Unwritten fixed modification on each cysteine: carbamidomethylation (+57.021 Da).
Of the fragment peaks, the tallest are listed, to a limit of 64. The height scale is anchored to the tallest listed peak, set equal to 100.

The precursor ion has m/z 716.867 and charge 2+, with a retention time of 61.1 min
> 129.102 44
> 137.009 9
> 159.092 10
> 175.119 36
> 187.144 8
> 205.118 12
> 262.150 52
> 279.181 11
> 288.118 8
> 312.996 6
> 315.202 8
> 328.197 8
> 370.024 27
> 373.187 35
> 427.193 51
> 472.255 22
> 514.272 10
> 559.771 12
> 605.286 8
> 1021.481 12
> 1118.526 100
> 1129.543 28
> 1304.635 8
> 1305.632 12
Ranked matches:
- KSVPSETVVEDSR	99%
Theoretical neutral mass: 1431.7205 Da | Bond coverage: 6 of 12 | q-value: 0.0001 | Measured neutral mass: 1431.719 Da
Assignments:
y1: 175.12
y2: 262.15
b3: 315.20
y10^2: 559.77
y5: 605.29
y9: 1021.48
y10: 1118.53
y12: 1304.64
y12 M+1: 1305.63

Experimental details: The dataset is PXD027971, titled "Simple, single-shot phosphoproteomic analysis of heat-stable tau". Species in the dataset: Macaca mulatta and Rattus norvegicus. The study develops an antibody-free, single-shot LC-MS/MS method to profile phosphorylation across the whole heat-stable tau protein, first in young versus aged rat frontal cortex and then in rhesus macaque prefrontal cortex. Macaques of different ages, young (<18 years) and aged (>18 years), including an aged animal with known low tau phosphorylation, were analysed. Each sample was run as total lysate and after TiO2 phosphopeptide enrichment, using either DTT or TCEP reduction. Sample details: material: dorsolateral prefrontal cortex; time: 7 years of age; age group: young; extract: heat-stable fraction, total lysate (unenriched). Proteins were proteolysed with trypsin. Acquisition instrument: Q Exactive.